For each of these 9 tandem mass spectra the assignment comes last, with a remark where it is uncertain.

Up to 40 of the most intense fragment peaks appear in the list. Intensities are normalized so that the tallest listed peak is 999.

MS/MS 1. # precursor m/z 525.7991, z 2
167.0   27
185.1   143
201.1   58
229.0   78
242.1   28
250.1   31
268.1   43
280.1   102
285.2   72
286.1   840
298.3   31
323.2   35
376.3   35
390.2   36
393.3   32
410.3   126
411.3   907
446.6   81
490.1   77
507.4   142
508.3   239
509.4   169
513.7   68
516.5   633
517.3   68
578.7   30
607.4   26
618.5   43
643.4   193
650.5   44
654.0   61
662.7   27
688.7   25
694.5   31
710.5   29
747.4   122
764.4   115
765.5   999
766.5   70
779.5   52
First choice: ASLK[Label:13C(6)15N(2)]EIDTR[Label:13C(6)15N(4)] - 99%
Precursor error: +0.1 ppm | Explained intensity: 54%
Identified fragments: 167.0 y(1)-18; 185.1 y(1); 268.1 y(2)-18; 286.1 y(2); 446.6 y(7)^2; 516.5 precursor-18^2; 643.4 y(5); 650.5 b(6); 747.4 b(7)-18; 765.5 b(7); 766.5 b(7) isotope; 779.5 y(6)

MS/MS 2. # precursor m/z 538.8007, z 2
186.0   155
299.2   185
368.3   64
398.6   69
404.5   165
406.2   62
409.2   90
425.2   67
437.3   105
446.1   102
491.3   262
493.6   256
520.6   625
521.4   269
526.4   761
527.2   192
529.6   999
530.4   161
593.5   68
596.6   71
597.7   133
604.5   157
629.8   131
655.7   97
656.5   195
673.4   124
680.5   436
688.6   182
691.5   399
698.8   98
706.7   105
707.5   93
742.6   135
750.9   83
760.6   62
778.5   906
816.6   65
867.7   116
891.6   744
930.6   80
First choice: [Carbamidomethyl]-GALSSLSSVAK - 50% / something unlisted - 50%
Identified fragments: 186.0 b(2); 299.2 b(3); 368.3 b(4)-18; 491.3 y(5); 529.6 precursor-18^2; 604.5 y(6); 673.4 b(7); 691.5 y(7); 778.5 y(8); 891.6 y(9); 930.6 b(10)

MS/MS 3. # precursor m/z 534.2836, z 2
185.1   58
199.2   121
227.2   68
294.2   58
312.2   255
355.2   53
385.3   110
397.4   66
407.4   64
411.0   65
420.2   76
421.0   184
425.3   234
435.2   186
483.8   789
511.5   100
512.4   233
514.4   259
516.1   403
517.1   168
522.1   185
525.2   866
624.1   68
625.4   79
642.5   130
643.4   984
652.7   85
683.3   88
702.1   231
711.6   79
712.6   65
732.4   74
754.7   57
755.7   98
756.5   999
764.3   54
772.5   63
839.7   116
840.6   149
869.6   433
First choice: TPILEEAER[Label:13C(6)15N(4)] - 99%
Precursor error: -0.7 ppm | Explained intensity: 66%
Identified fragments: 185.1 y(1); 199.2 b(2); 294.2 b(3)-18; 312.2 b(3); 385.3 y(3); 397.4 a(4); 407.4 b(4)-18; 425.3 b(4); 435.2 y(7)^2; 483.8 y(8)^2; 514.4 y(4); 525.2 precursor-18^2; 625.4 y(5)-18; 643.4 y(5); 756.5 y(6); 869.6 y(7)

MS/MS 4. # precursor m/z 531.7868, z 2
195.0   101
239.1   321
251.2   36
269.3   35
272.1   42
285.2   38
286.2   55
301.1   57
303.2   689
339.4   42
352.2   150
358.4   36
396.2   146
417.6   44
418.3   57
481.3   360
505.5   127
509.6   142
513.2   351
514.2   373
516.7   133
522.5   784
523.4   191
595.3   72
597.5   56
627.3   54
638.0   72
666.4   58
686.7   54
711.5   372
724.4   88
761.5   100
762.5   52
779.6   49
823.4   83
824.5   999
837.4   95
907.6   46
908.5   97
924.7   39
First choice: THINEEIAK[Label:13C(6)15N(2)] - 99%
Precursor error: -0.6 ppm | Explained intensity: 50%
Identified fragments: 239.1 b(2); 339.4 y(3); 352.2 b(3); 481.3 y(8)^2; 522.5 precursor-18^2; 595.3 b(5); 711.5 y(6); 724.4 b(6); 824.5 y(7); 837.4 b(7); 908.5 b(8)

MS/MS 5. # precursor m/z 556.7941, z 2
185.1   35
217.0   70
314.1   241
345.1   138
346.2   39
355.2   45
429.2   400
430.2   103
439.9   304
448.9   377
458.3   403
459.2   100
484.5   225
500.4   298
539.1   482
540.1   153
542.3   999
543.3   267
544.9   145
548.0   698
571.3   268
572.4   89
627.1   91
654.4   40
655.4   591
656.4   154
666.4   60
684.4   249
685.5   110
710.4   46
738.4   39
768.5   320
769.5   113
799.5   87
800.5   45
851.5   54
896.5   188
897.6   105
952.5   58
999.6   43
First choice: SEQLILDER[Label:13C(6)15N(4)] - 99%
Precursor error: -1.1 ppm | Explained intensity: 79%
Identified fragments: 185.1 y(1); 217.0 b(2); 314.1 y(2); 345.1 b(3); 429.2 y(3); 430.2 y(3) isotope; 439.9 y(7)-18^2; 448.9 y(7)^2; 458.3 b(4); 459.2 b(4) isotope; 542.3 y(4); 543.3 y(4) isotope; 548.0 precursor-18^2; 571.3 b(5); 572.4 b(5) isotope; 655.4 y(5); 656.4 y(5) isotope; 666.4 b(6)-18; 684.4 b(6); 685.5 b(6) isotope; 768.5 y(6); 769.5 y(6) isotope; 799.5 b(7); 800.5 b(7) isotope; 896.5 y(7); 897.6 y(7) isotope

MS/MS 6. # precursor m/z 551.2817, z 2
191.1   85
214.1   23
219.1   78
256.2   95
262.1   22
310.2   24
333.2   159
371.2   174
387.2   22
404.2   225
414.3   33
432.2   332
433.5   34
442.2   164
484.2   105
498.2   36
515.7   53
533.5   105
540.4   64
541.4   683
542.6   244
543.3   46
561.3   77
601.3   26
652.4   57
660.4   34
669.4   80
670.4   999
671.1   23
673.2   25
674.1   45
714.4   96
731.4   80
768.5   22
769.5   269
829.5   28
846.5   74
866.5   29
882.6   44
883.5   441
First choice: AFNVEGLDAR[Label:13C(6)15N(4)] - 99%
Precursor error: -0.1 ppm | Explained intensity: 84%
Identified fragments: 191.1 a(2); 219.1 b(2); 256.2 y(2); 333.2 b(3); 371.2 y(3); 404.2 a(4); 414.3 b(4)-18; 432.2 b(4); 442.2 y(8)^2; 484.2 y(4); 515.7 y(9)^2; 541.4 y(5); 543.3 b(5)-18; 561.3 b(5); 601.3 b(6)-17; 652.4 y(6)-18; 670.4 y(6); 714.4 b(7)-17; 731.4 b(7); 769.5 y(7); 829.5 b(8)-17; 846.5 b(8); 866.5 y(8)-17; 883.5 y(8)

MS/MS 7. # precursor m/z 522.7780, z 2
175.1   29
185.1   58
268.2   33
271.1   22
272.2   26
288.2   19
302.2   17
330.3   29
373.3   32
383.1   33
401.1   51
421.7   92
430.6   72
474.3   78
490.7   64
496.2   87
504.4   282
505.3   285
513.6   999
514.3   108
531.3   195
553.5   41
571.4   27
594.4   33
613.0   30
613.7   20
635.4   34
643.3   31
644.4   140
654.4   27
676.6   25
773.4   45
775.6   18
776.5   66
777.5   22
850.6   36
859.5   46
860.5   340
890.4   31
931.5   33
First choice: LASELGTAM[Oxidation]K[Label:13C(6)15N(2)] - 99%
Precursor error: +0.2 ppm | Explained intensity: 61%
Identified fragments: 185.1 b(2); 272.2 b(3); 302.2 y(2); 401.1 b(4); 421.7 y(8)-18^2; 474.3 y(4); 496.2 b(5)-18; 513.6 precursor-18^2; 531.3 y(5); 571.4 b(6); 644.4 y(6); 654.4 b(7)-18; 773.4 y(7); 860.5 y(8); 890.4 b(9); 931.5 y(9)

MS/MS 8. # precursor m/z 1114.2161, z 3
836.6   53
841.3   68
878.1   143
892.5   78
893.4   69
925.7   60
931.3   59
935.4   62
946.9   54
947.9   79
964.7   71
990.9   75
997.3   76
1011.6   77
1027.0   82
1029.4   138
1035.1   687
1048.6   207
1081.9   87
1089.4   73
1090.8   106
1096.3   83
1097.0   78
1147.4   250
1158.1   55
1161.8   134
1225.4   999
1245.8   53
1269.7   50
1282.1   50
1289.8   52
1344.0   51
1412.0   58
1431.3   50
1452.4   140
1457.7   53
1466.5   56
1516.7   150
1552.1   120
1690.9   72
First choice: VIGFSSNEADKYDEQALLAQIRPEDLQAYG - 90%
Precursor error: +0.2 ppm | Explained intensity: 65%
Identified fragments: 836.6 y(22)^3; 878.1 b(16)^2; 892.5 y(8); 1027.0 b(19)^2; 1035.1 b(28)^3; 1048.6 y(9); 1090.8 b(20)^2; 1147.4 b(21)^2; 1161.8 y(10); 1225.4 b(22)^2; 1289.8 y(11); 1452.4 b(26)^2; 1516.7 b(27)^2; 1552.1 b(28)^2

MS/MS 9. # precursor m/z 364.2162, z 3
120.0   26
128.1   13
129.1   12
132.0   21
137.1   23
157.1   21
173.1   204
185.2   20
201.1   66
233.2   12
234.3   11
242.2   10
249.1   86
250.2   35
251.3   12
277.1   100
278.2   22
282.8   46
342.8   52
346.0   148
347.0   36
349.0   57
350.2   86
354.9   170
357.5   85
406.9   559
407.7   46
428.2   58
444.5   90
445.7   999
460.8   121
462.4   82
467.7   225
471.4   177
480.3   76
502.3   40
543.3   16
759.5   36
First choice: no confident match

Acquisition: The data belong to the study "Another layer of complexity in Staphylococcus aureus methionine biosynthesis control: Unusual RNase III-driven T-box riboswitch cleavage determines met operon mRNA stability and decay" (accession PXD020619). Taxonomy: Staphylococcus aureus subsp. aureus str. Newman. Protease: trypsin. Fragment m/z values are accurate only to about 0.5.